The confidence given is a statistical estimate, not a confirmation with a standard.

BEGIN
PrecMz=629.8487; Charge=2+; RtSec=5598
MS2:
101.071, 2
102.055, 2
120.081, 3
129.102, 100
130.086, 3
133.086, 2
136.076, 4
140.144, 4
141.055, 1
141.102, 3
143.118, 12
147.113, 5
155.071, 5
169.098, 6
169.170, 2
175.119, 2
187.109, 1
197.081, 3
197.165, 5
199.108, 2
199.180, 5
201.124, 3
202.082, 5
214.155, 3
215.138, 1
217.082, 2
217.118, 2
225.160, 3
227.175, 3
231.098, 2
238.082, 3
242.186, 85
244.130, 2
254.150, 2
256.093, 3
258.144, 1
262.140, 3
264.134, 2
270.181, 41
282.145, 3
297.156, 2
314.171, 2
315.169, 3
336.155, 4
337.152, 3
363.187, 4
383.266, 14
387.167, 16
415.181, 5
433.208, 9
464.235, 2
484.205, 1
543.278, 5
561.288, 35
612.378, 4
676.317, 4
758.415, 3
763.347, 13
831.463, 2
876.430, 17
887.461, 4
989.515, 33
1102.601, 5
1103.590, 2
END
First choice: [+57.0215]-VLLISDPTTDK, 0.90
Modifications: carbamidomethylation on the N-terminus
Calculated mass: 1257.6816 Da
Precursor error: +1.0 ppm
Intensity explained: 73%
Bond coverage: 10 of 10
Organism: Homo sapiens
Observed mass: 1257.683 Da
Residues the ladder does not order: none
Annotated peaks: a1 = 129.102, y1-NH3 = 130.086, y1 = 147.113, internal-PT = 199.108, internal-LL-CO = 199.180, internal-IS = 201.124, internal-TD = 217.082, internal-LL = 227.175, a2 = 242.186, y2-H2O = 244.130, y2 = 262.140, b2 = 270.181, y3 = 363.187, b3 = 383.266, internal-DPTT = 415.181, y4 = 464.235, y5-H2O = 543.278, y5 = 561.288, y6 = 676.317, y7 = 763.347, y8 = 876.430, y9 = 989.515, y10 = 1102.601

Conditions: The sample was prepared from Homo sapiens. Sample conditions: material: skin stratum corneum (tape strip); clinical group: normal skin. The proteins were cleaved with trypsin. Measured on Q Exactive (HCD).